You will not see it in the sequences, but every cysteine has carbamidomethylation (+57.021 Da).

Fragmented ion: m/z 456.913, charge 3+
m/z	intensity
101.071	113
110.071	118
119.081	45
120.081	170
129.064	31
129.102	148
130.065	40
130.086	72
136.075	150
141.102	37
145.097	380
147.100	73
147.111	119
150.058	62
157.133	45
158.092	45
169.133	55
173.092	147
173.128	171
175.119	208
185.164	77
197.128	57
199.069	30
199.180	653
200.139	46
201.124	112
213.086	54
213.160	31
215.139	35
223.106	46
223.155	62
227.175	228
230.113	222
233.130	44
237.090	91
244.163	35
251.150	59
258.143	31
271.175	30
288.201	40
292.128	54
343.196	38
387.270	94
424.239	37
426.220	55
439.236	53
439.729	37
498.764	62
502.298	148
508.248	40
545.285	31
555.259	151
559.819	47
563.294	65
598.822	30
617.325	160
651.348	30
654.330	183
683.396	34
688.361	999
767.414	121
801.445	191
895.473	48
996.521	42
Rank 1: TASLTQLVENHR - almost certain
Elemental formula: C57H97N19O20
Theoretical neutral mass: 1367.7157 Da
Measured neutral mass: 1367.717 Da
Peptide ends: one end was not made by the enzyme
Stretches of unproven order: T1-A2, S3-L4, N10-H11
Explained peaks: 101.07 (imm(Q)), 110.07 (imm(H)), 145.10 (a2), 158.09 (y1-17), 173.09 (b2), 175.12 (y1), 343.20 (LTQ internal), 426.22 (y3), 439.24 (y7-18^2), 439.73 (y7-17^2), 498.76 (y8^2), 555.26 (y4), 598.82 (y10^2), 654.33 (y5), 767.41 (y6), 895.47 (y7), 996.52 (y8)

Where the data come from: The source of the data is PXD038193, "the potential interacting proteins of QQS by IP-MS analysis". The analysed material came from Arabidopsis thaliana. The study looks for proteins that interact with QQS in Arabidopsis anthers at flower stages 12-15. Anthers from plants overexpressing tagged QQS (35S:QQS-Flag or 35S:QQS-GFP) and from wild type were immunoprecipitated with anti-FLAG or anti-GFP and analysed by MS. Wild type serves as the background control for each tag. Sample conditions: material: anthers; time: flower stage 12-15; genotype: QQS overexpression (35S:QQS-GFP); extract: anti-GFP immunoprecipitation. The digestion used trypsin. The instrument was LTQ, and the fragmentation method was HCD.